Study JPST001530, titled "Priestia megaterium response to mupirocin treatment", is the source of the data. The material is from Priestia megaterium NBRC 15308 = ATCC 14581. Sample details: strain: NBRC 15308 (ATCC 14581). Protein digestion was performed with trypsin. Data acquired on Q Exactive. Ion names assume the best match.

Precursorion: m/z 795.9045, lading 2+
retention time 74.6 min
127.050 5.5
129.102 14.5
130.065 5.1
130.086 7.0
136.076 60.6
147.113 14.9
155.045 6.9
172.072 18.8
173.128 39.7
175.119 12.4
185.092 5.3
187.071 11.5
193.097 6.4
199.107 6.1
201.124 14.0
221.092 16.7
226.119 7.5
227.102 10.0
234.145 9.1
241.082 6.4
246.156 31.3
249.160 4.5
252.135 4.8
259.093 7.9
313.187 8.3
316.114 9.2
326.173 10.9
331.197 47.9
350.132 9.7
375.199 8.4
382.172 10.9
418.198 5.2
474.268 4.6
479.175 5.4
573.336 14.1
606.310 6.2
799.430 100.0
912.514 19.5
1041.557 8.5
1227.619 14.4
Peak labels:
* 799.43 = y7
* 136.08 = Y immonium
* 173.13 = a2
* 246.16 = y2
* 912.51 = y8
* 221.09 = YG internal
* 1227.62 = y11
* 573.34 = y5
* 201.12 = b2
* 175.12 = y1
* 187.07 = GE internal
* 326.17 = PEV internal
* 227.10 = PE internal
* 350.13 = YGE internal
* 316.11 = GEE internal
* 1041.56 = y9
* 375.20 = y3
* 259.09 = EE internal
* 193.10 = YG-CO internal
* 241.08 = EE-H2O internal
* 199.11 = PE-CO internal
* 479.18 = YGEE internal
* 474.27 = y4
Call: SIYGEELPEVVEAR (secure)
Chemical formula: C70H111N17O25
Theoretical neutral mass: 1589.7937 Da
Error: +0.5 ppm
Matched intensity: 70%
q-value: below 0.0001
Protein: DNA polymerase III PolC-type (polC, A0A0B6ASF2)
Residues: 835-848
Species: Priestia megaterium
Precursor neutral mass: 1589.794 Da